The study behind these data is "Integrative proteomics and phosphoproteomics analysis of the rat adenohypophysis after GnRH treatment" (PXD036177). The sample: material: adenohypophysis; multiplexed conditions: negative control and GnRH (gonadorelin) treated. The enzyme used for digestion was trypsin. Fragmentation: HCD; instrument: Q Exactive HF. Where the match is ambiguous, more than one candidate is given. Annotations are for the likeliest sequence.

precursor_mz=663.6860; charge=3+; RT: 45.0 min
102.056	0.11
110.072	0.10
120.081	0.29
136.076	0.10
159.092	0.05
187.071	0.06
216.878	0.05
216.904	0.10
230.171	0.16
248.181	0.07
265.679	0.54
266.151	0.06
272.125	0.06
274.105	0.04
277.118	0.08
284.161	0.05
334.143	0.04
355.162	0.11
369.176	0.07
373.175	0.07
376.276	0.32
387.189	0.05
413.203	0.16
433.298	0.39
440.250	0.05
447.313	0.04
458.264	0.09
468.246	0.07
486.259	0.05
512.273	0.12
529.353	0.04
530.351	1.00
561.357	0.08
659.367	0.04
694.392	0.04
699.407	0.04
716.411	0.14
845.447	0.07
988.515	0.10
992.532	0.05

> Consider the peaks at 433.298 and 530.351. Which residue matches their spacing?
Between the peaks lies a gap of 97.053, matching proline (P), for which the residue mass is 97.053.

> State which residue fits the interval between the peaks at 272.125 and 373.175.
Observed 101.050, residue mass 101.048, matched to threonine (T).

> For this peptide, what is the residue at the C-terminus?
Lysine (K).

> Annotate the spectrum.
y1: 376.276
y2: 433.298
y3: 530.351
y3(2+): 265.679
y5: 716.411
y6: 845.447
y7: 992.532
b3: 272.125
b4: 373.175
b5: 486.259
b4-18: 355.162
b5-18: 468.246
a5: 458.264
int EG: 187.071
int PSV-18: 266.151
int GDT: 274.105
int FE: 277.118
int PSV: 284.161
int FEG: 334.143
int GDTI: 387.189
int PSVE: 413.203
int PSVEV: 512.273
E immonium: 102.056
F immonium: 120.081
intact tag: 230.171

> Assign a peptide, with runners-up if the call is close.
VGDTIPSVEVFEGEPGK(tmt) (99%)

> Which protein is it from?
Peroxiredoxin-5, mitochondrial (Prdx5, Q9R063), residues 57 to 73.

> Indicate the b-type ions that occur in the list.
b3, b4 and b5.